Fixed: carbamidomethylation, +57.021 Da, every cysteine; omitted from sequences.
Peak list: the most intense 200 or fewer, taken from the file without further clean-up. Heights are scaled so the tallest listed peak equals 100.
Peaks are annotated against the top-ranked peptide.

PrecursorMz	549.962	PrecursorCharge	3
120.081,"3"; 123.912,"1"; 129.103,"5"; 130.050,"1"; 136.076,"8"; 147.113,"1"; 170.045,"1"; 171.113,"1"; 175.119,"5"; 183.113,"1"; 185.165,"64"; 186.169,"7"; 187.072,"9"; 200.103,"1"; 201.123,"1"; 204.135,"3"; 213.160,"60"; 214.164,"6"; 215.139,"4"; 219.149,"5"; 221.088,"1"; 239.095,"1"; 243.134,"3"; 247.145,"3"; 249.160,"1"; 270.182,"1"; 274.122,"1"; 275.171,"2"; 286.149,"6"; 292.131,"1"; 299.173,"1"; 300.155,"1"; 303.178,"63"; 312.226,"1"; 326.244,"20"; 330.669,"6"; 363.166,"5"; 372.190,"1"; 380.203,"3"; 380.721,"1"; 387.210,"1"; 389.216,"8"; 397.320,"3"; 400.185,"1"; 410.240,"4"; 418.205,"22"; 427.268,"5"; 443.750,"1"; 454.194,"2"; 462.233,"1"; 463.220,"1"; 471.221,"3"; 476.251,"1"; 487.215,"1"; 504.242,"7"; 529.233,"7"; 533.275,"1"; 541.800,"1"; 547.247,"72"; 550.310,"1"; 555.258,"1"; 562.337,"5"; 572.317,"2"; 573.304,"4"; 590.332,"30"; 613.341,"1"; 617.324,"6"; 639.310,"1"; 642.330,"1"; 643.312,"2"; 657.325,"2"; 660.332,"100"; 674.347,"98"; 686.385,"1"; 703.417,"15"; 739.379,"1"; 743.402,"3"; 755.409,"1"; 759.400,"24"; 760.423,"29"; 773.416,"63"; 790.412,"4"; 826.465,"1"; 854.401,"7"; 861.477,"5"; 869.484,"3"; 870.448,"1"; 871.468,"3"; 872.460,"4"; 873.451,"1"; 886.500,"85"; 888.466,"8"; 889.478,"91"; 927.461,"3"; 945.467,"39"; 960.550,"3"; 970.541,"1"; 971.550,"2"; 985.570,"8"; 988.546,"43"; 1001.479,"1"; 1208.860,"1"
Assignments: y1 +R (175.119), y2 +Q (303.178), y3 +D (418.205), y4 +E (547.247), y5 +L (660.332), y5^2 (330.669), y6 +V (759.400), y6^2 (380.203), y8 +GE (945.467), b4 (427.268), b5 +Y (590.332), b6 +L (703.417), b7^2 +G (380.721), b8 +E (889.478), b9 +V (988.546), y2-NH3 (286.149), y4-H2O (529.233), y5-NH3 (643.312), y8-H2O (927.461), b4-NH3 (410.240), b5-H2O (572.317), b5-NH3 (573.304), b6-NH3 (686.385), b7-NH3 (743.402), b8-H2O (871.468), b8-NH3 (872.460), b9-H2O (970.541), a5 (562.337), a9 (960.550), internal VA (171.113), internal VL-CO (185.165), internal GE (187.072), internal AQ (200.103), internal VL (213.160), internal LE-CO (215.139), internal LE (243.134), internal QY (292.131), internal VAQ (299.173), internal LGE (300.155), internal AQY (363.166), internal VAQY (462.233), internal YLGE (463.220), internal AQYL (476.251), Y immonium (136.076), internal VL-CO isotope (186.169), internal VL isotope (214.164)
Ranked matches:
- KVAQYLGEVLEDQR (confidence 99%)
Calculated mass: 1646.8628 Da | Backbone bonds with an ion: 10 of 13 | Neutral mass: 1646.864 Da | Residues whose order the peaks leave open: K1-Q4

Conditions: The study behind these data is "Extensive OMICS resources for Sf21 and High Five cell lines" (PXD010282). Organisms in this study: Spodoptera frugiperda and Trichoplusia ni. The protease here was trypsin. Charge deconvolution was applied to those fragments whose charge was readable.